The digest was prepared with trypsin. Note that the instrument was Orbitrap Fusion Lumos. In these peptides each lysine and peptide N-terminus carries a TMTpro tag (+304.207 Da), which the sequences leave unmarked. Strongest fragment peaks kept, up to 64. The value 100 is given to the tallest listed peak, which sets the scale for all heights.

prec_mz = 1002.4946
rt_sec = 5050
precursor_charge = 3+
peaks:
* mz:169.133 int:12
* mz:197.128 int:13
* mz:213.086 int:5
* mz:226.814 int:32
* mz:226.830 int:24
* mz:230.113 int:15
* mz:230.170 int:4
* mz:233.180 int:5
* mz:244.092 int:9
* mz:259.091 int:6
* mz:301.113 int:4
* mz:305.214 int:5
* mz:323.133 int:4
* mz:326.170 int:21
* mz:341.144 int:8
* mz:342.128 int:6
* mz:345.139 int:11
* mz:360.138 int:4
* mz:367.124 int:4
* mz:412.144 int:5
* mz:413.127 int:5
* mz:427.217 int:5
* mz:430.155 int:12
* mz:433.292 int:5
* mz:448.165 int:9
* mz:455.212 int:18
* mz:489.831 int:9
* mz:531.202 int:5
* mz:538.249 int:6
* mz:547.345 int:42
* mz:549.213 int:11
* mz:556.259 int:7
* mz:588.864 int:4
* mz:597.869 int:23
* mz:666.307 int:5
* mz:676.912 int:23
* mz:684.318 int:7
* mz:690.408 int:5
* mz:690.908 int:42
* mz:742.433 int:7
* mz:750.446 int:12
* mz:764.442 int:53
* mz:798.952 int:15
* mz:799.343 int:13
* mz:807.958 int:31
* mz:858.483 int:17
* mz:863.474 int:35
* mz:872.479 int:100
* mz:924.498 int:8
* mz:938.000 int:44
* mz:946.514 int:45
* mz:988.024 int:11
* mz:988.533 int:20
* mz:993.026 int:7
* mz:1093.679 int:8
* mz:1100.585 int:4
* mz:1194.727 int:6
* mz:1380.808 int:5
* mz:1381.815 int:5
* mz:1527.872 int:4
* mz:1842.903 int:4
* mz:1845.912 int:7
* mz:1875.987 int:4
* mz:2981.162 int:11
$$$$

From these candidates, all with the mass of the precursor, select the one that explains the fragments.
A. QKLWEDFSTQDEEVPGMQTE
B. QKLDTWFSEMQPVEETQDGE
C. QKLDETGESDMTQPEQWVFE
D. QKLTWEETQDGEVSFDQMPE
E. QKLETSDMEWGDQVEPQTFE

QKLDTWFSEMQPVEETQDGE, listed as B.

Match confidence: 99%
What each peak is: {"internal PV-CO": 169.133, "internal PV": 197.128, "internal TQ": 230.113, "internal QD": 244.092, "internal EE": 259.091, "internal QDG": 301.113, "intact tag": 305.214, "internal PVE": 326.170, "internal EET-H2O": 342.128, "internal TQD": 345.139, "internal EET": 360.138, "y4-H2O": 430.155, "b2(2+)": 433.292, "y4": 448.165, "internal PVEE": 455.212, "b3(2+)": 489.831, "y5-H2O": 531.202, "b4(2+)": 547.345, "y5": 549.213, "internal PVEET": 556.259, "b5-H2O(2+)": 588.864, "b5(2+)": 597.869, "internal PVEETQ": 684.318, "b6(2+)": 690.908, "b7(2+)": 764.442, "b8-H2O(2+)": 798.952, "b8(2+)": 807.958, "b9-H2O(2+)": 863.474, "b9(2+)": 872.479, "b10(2+)": 938.000, "b11-H2O(2+)": 993.026, "b4": 1093.679, "b5": 1194.727, "b6": 1380.808, "b6 isotope": 1381.815, "b7": 1527.872}